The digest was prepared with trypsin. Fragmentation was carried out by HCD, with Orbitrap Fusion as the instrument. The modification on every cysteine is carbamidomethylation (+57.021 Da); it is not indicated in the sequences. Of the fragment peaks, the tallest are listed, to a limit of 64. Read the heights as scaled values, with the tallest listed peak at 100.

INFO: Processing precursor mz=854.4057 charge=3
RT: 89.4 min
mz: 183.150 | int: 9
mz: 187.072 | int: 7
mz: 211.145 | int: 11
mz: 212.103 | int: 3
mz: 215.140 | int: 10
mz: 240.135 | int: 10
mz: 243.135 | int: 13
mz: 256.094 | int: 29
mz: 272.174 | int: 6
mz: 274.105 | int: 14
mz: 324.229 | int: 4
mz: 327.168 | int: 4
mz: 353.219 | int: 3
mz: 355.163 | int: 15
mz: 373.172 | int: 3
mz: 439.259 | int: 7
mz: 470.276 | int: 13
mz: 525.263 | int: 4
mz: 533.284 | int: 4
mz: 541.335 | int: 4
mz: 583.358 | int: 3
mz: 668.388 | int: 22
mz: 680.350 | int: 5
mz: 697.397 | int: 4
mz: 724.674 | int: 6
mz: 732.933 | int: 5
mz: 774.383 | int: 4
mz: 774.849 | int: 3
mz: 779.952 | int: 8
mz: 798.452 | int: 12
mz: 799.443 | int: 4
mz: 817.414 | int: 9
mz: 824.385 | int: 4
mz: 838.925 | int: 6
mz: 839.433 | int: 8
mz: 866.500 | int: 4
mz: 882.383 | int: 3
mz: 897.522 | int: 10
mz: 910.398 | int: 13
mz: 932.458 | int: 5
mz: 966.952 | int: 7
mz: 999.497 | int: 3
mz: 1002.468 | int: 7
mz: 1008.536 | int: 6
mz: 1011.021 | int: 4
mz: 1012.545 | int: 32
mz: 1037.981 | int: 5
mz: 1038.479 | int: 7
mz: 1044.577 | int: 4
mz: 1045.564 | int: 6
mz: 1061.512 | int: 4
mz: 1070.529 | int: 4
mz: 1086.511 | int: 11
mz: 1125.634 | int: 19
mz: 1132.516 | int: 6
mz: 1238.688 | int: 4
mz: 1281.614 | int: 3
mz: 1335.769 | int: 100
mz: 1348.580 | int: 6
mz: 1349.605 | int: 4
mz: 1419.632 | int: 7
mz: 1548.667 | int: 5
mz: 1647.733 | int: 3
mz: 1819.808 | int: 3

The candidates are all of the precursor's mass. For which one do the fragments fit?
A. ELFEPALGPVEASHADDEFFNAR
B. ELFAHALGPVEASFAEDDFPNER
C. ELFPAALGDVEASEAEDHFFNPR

C
Matched b and y ions by option: 2 for A, 3 for B and 19 for C.

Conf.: 99%
Peaks accounted for: y2 (272.174) | y4 (533.284) | y5 (680.350) | y6 (817.414) | y9 (1132.516) | y11 (1348.580) | y12 (1419.632) | y13 (1548.667) | y13++ (774.849) | y14 (1647.733) | y14++ (824.385) | y16 (1819.808) | y16++ (910.398) | y17++ (966.952) | y18++ (1002.468) | y19++ (1037.981) | y20++ (1086.511) | y20+++ (724.674) | b2 (243.135) | b8 (799.443) | a2 (215.140) | internal PAA (240.135) | internal PAAL (353.219) | y19++ iso1 (1038.479)
Probably co-isolated: DASVPLIDVTNLPTPR (2+), giving b2 (187.072) | b3 (274.105) | b4 (373.172) | y4 (470.276) | y5 (583.358) | y7 (798.452) | y8 (897.522) | y9 (1012.545) | y10 (1125.634) | y12 (1335.769)